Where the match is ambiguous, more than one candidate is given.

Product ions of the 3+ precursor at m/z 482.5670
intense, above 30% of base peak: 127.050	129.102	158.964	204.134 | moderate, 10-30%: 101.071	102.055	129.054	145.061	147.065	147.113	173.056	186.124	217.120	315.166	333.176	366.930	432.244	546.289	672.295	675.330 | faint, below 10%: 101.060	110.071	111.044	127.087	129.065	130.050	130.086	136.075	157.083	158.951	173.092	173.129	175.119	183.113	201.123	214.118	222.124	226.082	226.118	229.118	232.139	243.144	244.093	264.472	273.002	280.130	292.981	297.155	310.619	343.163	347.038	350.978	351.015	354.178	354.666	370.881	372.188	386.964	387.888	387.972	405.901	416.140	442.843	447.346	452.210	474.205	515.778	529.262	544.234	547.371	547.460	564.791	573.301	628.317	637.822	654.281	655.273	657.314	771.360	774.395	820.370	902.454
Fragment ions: 101.071 immonium Q | 102.055 immonium E | 129.102 y1-H2O | 130.086 y1-NH3 | 145.061 a2 | 147.113 y1 | 173.056 b2 | 186.124 y2-H2O | 204.134 y2 | 315.166 y3-H2O | 333.176 y3 | 343.163 int(VEN) | 354.178 int(ENK-H2O) | 372.188 int(ENK) | 416.140 b4 | 432.244 y4 | 515.778 y9^2 | 529.262 y5-NH3 | 544.234 b5 | 546.289 y5 | 628.317 y11-H2O^2 | 654.281 b6-H2O | 655.273 b6-NH3 | 657.314 y6-H2O | 672.295 b6 | 675.330 y6 | 771.360 b7 | 774.395 y7 | 902.454 y8
Sequence: GDENKQVENVEGK (confidence 99%)
Modifications: none
Formula: C58H96N18O25
Calculated monoisotopic mass: 1444.6794 Da
Bonds covered: 10 of 12
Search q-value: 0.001
Neutral mass: 1444.679 Da
Residues whose order the peaks leave open: G1-D2, E3-N4

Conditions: Taxonomy: Arabidopsis thaliana. Sample details: material: seedling nuclei; time: 10 days old; genotype: DEK3 T313D-GFP (phospho-mimic); treatment: GFP immunoprecipitation; extract: anti-GFP pull-down of cross-linked nuclear extract. Digest: trypsin. MS instrument: Q Exactive | fragmentation: HCD.